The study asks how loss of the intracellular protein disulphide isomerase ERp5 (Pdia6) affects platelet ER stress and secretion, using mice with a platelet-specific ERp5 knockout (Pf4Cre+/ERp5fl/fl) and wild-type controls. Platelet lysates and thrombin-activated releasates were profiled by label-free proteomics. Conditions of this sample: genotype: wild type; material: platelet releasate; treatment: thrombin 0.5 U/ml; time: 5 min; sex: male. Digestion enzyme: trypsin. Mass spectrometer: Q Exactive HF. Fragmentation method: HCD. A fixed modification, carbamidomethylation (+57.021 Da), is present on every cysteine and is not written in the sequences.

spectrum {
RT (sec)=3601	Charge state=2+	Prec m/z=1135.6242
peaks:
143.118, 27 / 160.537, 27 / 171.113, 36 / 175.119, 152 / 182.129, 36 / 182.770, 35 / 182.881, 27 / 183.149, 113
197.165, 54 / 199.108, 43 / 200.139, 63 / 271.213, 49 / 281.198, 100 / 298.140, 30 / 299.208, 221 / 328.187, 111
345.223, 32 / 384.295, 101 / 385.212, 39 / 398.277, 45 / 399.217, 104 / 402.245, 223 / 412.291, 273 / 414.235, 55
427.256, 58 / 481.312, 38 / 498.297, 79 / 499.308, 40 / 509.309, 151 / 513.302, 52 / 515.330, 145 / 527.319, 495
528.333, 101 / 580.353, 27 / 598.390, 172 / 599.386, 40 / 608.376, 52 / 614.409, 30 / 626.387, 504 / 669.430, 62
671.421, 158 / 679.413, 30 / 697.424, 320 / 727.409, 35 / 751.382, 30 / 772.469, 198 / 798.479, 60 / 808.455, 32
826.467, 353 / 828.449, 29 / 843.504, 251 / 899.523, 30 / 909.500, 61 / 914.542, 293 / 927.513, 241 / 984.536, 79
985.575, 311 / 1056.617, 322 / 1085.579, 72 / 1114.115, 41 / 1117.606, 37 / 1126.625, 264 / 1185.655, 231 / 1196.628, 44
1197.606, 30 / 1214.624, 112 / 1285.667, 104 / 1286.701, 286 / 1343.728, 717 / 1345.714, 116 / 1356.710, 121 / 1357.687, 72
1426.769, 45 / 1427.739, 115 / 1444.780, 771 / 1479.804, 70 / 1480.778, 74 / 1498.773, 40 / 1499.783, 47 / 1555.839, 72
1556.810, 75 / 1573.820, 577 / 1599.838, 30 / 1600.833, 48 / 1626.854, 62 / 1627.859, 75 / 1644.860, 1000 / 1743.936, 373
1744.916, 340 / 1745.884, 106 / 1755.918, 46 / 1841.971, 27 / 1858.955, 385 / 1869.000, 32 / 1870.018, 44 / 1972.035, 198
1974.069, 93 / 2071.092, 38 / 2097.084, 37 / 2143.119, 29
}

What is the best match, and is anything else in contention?
KAVLDVAETGTEAAAATGVIGGIR (prob. 99%)

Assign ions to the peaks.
{"y1": 175.12, "y3": 345.22, "y4": 402.25, "y5": 515.33, "y7": 671.42, "y8": 772.47, "y9": 843.50, "y10": 914.54, "y11": 985.58, "y12": 1056.62, "y13": 1185.66, "y14": 1286.70, "y15": 1343.73, "y16": 1444.78, "y17": 1573.82, "y18": 1644.86, "y19": 1743.94, "y20": 1858.96, "y21": 1972.04, "y22": 2071.09, "b2": 200.14, "b3": 299.21, "b4": 412.29, "b5": 527.32, "b6": 626.39, "b7": 697.42, "b8": 826.47, "b9": 927.51, "b10": 984.54, "b11": 1085.58, "b12": 1214.62, "b13": 1285.67, "b14": 1356.71, "b15": 1427.74, "b16": 1498.77, "b17": 1599.84, "b19": 1755.92, "b20": 1869.00, "y5-NH3": 498.30, "y16-H2O": 1426.77, "y17-NH3": 1556.81, "y18-H2O": 1626.85, "b2-H2O": 182.13, "b3-H2O": 281.20, "b5-H2O": 509.31, "b6-H2O": 608.38, "b7-H2O": 679.41, "b8-H2O": 808.46, "b9-H2O": 909.50, "b12-H2O": 1196.63, "b12-NH3": 1197.61, "b16-H2O": 1480.78, "a3": 271.21, "a4": 384.30, "a6": 598.39, "a7": 669.43, "a9": 899.52, "prec-H2O²⁺": 1126.63, "int AV-CO": 143.12, "int AV": 171.11, "int VLD": 328.19, "int VLDV": 427.26, "b16 M+1": 1499.78, "b17 M+1": 1600.83, "y18-H2O M+1": 1627.86, "b20 M+1": 1870.02}

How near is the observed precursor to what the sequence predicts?
The m/z calculates to 1135.6212, so the error is +2.7 ppm.

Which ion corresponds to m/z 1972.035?
m/z 1972.035 is due to y21, that is, the last 21 residues (LDVAETGTEAAAATGVIGGIR), charge 1+.